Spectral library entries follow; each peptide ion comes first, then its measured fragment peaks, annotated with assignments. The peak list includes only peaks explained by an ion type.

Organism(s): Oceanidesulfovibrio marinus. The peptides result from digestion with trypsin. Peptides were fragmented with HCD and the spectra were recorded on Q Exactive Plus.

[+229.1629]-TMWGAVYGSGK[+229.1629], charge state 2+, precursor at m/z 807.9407
136.08 111 immonium Y
159.09 68 immonium W
230.17 999 whole tag
303.22 117 a1
331.22 488 b1
376.27 407 y1
433.30 187 y2
434.26 110 a2
444.25 61 b2-H2O
462.26 520 b2
520.33 135 y3
577.35 466 y4
620.34 141 a3
648.34 318 b3
705.36 139 b4
740.41 530 y5
748.40 68 a5
776.39 372 b5
798.94 190 prec-H2O^2+
839.48 202 y6
847.47 58 a6
875.46 328 b6
910.52 107 y7
967.54 379 y8
1038.53 134 b7
1095.54 58 b8
1153.62 250 y9
1182.58 49 b9
1239.60 18 b10
1284.66 136 y10
Assignment confidence: 0.99